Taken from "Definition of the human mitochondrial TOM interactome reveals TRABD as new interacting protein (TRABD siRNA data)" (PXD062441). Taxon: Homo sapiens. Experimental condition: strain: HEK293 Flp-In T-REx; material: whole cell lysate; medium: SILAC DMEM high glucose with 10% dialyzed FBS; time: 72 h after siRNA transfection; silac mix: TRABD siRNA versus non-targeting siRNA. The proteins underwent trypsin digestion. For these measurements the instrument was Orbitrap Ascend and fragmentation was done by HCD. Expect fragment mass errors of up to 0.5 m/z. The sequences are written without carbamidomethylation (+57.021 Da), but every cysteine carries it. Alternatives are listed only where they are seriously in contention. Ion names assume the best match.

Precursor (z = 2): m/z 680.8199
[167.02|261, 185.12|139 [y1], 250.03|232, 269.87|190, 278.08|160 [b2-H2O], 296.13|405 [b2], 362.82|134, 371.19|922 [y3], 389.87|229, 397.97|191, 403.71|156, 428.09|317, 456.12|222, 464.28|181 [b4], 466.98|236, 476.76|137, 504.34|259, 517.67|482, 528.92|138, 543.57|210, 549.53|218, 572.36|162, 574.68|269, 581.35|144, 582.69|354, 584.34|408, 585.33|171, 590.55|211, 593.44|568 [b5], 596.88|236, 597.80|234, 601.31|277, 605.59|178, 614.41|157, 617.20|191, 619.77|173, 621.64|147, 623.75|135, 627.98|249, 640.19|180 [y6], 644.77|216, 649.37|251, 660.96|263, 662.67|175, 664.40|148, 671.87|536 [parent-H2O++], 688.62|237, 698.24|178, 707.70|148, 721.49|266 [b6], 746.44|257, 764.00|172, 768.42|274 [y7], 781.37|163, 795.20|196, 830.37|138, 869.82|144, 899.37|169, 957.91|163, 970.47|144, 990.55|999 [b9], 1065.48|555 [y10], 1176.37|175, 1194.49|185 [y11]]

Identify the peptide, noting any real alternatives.
R[Label:13C(6)15N(4)]EPAEQPGDGER[Label:13C(6)15N(4)] (prob. 99%)

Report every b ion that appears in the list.
b2, b4, b5, b6 and b9.